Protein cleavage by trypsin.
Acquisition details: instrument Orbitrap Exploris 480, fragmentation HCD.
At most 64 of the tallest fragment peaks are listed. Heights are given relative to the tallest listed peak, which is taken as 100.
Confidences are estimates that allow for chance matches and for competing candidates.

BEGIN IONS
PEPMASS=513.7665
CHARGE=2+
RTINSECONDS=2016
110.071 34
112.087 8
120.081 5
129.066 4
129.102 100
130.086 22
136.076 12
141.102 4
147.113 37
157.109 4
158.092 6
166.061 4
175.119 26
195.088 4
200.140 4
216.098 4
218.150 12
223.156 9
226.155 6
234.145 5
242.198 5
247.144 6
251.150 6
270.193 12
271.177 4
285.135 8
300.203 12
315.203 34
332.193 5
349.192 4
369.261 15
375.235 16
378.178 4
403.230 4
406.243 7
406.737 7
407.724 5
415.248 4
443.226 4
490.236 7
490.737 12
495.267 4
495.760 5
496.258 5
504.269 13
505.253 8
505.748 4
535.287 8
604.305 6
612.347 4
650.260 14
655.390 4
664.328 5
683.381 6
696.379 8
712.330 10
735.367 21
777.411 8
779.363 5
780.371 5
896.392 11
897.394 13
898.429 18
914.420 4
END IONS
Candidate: KYAEGYPAK
Reliability: almost certain, 99%
Lower-ranked matches: none in contention
Modified residues: none; Formula: C48H71N11O14; Calculated monoisotopic mass: 1025.5182 Da; Neutral mass: 1025.518 Da
Assigned peaks:
y1+ 147.113
y2+ 218.150
y3+ 315.203
y5+ 535.287
y6+ 664.328
y7+ 735.367
y8+ 898.429
b6+ 712.330
y1-H2O+ 129.102
y1-NH3+ 130.086
y2-H2O+ 200.140
parent-NH3++ 505.253
immonium Y 136.076